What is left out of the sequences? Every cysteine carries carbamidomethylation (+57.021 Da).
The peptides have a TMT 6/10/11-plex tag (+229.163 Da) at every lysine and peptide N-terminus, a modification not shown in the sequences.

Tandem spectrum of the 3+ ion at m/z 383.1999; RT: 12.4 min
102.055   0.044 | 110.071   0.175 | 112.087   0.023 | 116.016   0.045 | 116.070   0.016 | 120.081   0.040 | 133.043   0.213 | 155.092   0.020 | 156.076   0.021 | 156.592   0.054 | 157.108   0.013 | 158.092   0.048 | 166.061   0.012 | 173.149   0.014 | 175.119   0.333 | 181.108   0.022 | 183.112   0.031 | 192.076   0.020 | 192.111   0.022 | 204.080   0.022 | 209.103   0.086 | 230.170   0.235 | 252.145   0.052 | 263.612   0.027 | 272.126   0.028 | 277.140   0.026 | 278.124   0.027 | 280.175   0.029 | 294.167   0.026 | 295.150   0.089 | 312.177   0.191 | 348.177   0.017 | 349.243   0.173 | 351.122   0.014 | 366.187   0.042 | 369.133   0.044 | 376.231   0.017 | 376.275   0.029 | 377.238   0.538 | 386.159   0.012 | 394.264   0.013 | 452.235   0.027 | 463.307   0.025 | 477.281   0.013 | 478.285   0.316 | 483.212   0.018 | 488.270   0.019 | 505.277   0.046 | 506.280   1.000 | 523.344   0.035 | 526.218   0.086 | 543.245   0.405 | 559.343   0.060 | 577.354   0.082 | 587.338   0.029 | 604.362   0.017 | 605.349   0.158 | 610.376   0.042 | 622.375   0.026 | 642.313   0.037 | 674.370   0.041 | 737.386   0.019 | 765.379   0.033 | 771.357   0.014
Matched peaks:
y1 +R	175.119
y2 +H	312.177
y2(2+)	156.592
y3(2+) +A	192.111
y4 +C	543.245
y4(2+)	272.126
y5 +V	642.313
y6 +E	771.357
b1 +F	377.238
b2 +E	506.280
b3 +V	605.349
b4 +C	765.379
y1-H2O	157.108
y1-NH3	158.092
y2-H2O	294.167
y2-NH3	295.150
y3-NH3	366.187
y4-NH3	526.218
y4-NH3(2+)	263.612
b2-H2O	488.270
b3-H2O	587.338
a1	349.243
a2	478.285
a3	577.354
a4	737.386
internal AH-CO	181.108
internal AH	209.103
internal CAH	369.133
Imm-E	102.055
Imm-H	110.071
Imm-R-NH3	112.087
Imm-F	120.081
Imm-C(cam)	133.043
tag ion	230.170
Proposed sequence: FEVCAHR
Posterior probability: 0.99
Mods: only the fixed ones; Elemental formula: C47[13C]4H79N14[15N]O13S; Calculated monoisotopic mass: 1146.5807 Da; Mass error: -2.5 ppm; From protein: Alpha-mannosidase (CTHT_0067100, G0SGP6); Organism: Chaetomium thermophilum; Measured neutral mass: 1146.578 Da; Residues the ladder does not order: none

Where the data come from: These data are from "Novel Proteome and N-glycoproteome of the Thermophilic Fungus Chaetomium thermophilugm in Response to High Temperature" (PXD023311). The sample was prepared from Thermochaetoides thermophila. Recorded for this sample: strain: CGMCC 3.17990; material: mycelium; medium: CCM medium; time: 3 days growth; temperature: 30, 50 and 55 °C mixed in one TMT set; fraction: 6. Protein cleavage by trypsin. For these measurements the instrument was Q Exactive Plus and fragmentation was done by HCD.